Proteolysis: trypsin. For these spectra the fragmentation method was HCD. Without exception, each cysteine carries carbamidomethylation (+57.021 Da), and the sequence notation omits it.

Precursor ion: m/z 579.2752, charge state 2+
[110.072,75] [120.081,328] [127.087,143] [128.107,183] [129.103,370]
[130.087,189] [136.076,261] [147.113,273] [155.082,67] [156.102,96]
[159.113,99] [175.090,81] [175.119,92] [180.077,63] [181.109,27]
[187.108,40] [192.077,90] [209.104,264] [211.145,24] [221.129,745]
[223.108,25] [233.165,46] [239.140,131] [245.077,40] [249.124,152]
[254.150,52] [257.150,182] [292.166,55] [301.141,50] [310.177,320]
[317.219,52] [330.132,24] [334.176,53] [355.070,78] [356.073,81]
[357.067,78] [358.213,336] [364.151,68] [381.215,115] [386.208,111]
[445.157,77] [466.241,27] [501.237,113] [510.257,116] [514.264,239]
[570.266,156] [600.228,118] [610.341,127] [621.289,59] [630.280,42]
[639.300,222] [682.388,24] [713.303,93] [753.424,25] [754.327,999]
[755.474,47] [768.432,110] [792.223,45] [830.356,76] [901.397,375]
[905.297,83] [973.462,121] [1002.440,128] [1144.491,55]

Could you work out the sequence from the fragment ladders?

The precursor m/z of 579.2752 at charge 2+ translates to a neutral mass of 1156.536 Da.

For the y series, read from the C-terminus and start from water plus a proton (19.018):
y1 147.113: +128.095 = K
y2 310.177: +163.064 = Y
y3 381.215: +71.038 = A
y4 510.257: +129.042 = E
y5 639.300: +129.043 = E
y6 754.327: +115.027 = D
y7 901.397: +147.070 = F
y8 1002.440: +101.043 = T
Mass difference, last y ion to MH+: 155.10 = L/I with the terminal +42.01

b series, reading in from the N-terminus, initial value a proton (1.007):
b1 156.102: +155.095 = L/I with the terminal +42.01
b2 257.150: +101.048 = T

With a calculated mass of 1156.529 Da, [Acetyl]-LTFDEEAYK is the matched peptide. The steps do not tell L from I, so the letters chosen there are not shown by the ladders.

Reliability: 0.99
Peak identities: imm F = 120.081, a1 = 128.107, y1-H2O = 129.103, y1-NH3 = 130.087, imm Y = 136.076, y1 = 147.113, b1 = 156.102, int. TF-CO = 221.129, b2-H2O = 239.140, int. DE = 245.077, int. TF = 249.124, b2 = 257.150, y2-H2O = 292.166, y2 = 310.177, int. EEA = 330.132, int. TFD = 364.151, y3 = 381.215, b3-H2O = 386.208, int. DEEA = 445.157, b4-H2O = 501.237, y4 = 510.257, precursor-H2O 2+ = 570.266, y5-H2O = 621.289, b5-H2O = 630.280, y5 = 639.300, y6 = 754.327, b7-H2O = 830.356, y7 = 901.397, y8 = 1002.440